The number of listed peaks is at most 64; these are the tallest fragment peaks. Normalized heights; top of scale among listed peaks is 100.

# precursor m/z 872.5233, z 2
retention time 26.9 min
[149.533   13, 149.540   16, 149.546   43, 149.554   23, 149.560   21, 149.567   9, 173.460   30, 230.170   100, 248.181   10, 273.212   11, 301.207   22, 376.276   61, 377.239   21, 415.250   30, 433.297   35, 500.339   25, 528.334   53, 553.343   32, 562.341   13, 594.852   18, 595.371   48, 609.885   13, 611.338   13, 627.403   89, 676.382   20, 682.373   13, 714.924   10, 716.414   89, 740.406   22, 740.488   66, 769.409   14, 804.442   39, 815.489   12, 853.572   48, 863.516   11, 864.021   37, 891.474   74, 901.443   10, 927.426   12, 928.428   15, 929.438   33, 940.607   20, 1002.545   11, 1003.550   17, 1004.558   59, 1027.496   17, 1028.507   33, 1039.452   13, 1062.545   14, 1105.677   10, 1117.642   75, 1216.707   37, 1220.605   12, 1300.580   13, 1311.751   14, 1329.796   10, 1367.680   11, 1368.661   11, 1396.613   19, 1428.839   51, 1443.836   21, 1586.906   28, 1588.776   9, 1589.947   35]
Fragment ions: 230.170 -> whole tag | 273.212 -> a1 | 301.207 -> b1 | 376.276 -> y1 | 415.250 -> b2 | 433.297 -> y2 | 500.339 -> a3 | 528.334 -> b3 | 562.341 -> y3 | 627.403 -> b4 | 676.382 -> y4 | 740.488 -> b5 | 804.442 -> y6 | 853.572 -> b6 | 863.516 -> parent-18^2+ | 891.474 -> y7 | 940.607 -> b7 | 1004.558 -> y8 | 1117.642 -> y9 | 1216.707 -> y10 | 1311.751 -> b11 | 1329.796 -> y11 | 1443.836 -> y12
Assignment: (tmt)-ANLVLLSGANEGK(tmt) (99%)
Modifications: a TMT 6/10/11-plex tag on the N-terminus and a TMT 6/10/11-plex tag on K13
Molecular formula: C71[13C]8H136N18[15N]2O23
Monoisotopic mass: 1743.0296 Da
Backbone bonds with an ion: 11 of 12
Protein match: Nardilysin (NRDC, O43847)
Protein positions: 607-619
Species: Homo sapiens
Measured neutral mass: 1743.032 Da
Order not fixed by the main ion series: G8-A9
Looks chimeric with: (tmt)-FFSASC(cam)VPGADK(tmt), 2+, precursor 872.46. Ions: 611.338 -> b3 | 682.373 -> b4 | 716.414 -> y5 | 769.409 -> b5 | 929.438 -> b6 | 1028.507 -> b7 | 1062.545 -> y8 | 1367.680 -> y11

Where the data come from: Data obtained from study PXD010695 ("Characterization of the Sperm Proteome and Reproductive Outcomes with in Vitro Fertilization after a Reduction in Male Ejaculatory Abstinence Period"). The sample is from Homo sapiens. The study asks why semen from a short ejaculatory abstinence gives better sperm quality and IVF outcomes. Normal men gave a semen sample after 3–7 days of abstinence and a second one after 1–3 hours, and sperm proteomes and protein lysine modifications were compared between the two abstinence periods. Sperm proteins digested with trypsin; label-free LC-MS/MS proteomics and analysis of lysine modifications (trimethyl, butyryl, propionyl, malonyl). Proteolysis was carried out with trypsin. Recorded with HCD fragmentation (instrument: Orbitrap Fusion).